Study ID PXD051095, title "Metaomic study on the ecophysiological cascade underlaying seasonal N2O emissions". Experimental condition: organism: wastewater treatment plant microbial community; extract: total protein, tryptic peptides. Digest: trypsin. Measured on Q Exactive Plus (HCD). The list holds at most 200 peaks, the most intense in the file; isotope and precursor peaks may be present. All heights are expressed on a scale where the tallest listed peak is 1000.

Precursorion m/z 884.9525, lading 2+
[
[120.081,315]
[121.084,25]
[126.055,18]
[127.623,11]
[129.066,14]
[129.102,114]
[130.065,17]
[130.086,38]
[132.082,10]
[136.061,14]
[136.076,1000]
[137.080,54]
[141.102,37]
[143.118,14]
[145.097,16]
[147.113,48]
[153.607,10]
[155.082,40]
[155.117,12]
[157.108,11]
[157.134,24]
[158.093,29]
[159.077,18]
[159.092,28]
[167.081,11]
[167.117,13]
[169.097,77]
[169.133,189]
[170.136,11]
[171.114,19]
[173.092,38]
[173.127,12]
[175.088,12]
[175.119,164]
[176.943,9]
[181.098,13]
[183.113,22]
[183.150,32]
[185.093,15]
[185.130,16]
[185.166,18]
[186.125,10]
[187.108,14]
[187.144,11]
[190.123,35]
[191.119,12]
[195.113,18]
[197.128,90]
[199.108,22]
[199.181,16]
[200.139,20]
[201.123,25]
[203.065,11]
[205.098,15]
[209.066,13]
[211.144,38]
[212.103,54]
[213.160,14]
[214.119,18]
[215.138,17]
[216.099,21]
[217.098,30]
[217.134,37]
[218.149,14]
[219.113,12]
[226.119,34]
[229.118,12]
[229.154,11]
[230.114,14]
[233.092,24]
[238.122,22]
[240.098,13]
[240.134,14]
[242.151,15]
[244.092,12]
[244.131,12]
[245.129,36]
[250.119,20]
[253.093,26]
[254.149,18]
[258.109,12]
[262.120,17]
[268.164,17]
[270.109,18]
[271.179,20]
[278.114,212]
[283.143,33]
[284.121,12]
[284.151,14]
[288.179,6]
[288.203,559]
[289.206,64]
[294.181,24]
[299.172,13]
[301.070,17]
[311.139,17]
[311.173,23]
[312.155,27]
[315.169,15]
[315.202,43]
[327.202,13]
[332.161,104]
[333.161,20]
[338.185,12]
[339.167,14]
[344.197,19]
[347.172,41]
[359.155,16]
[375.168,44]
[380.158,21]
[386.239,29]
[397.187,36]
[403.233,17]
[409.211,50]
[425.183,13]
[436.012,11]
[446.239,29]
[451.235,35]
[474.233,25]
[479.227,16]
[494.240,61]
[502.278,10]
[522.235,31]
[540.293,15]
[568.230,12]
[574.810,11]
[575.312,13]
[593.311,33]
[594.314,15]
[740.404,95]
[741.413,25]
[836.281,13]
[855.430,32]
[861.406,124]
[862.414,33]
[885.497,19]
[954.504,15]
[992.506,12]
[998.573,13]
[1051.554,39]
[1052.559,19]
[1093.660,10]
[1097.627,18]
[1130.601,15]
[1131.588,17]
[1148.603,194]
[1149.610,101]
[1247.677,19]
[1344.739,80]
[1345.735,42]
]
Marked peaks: imm. Y at 136.08, y2 at 288.20, imm. F at 120.08, b3 at 278.11, y10 at 1148.60, int PV-CO at 169.13, y1 at 175.12, y10 iso1 at 1149.61, y6 at 740.40, int PV at 197.13, y12 at 1344.74, y2 iso1 at 289.21, a5 at 494.24, imm. Y iso1 at 137.08, int PPVD at 409.21, y12 iso1 at 1345.74, y9 at 1051.55, int FP-CO at 217.13, a4 at 397.19, int FP at 245.13, int YF-CO at 283.14, y7 at 855.43, b5 at 522.24, y1-NH3 at 158.09, int PVD at 312.16, int HD at 253.09, y6 iso1 at 741.41, int SL at 201.12, imm. F iso1 at 121.08, int PVP at 294.18, int SL-H2O at 183.11, a3 at 250.12, y2-NH3 at 271.18, y11 at 1247.68, y9 iso1 at 1052.56, int FPV at 344.20, int PP at 195.11, int YF at 311.14, y10-NH3 at 1131.59, y3 at 403.23, y10-H2O at 1130.60, y8 at 954.50, y4 at 540.29, y10++ iso1 at 575.31, int PP-CO at 167.12, b4 at 425.18, int DI at 229.12, int SL-CO at 173.13, int SLH at 338.19, int DS at 203.07, int PV-CO iso1 at 170.14, y10++ at 574.81, y1-H2O at 157.11
Match: GGYFPVPPVDSLHDIR
Confidence: 0.99
Mods: none; Molecular formula: C82H121N21O23; Monoisotopic mass: 1767.8944 Da; Precursor mass error: -2.2 ppm; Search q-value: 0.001; Residues whose order the peaks leave open: G1-Y3, S11-L12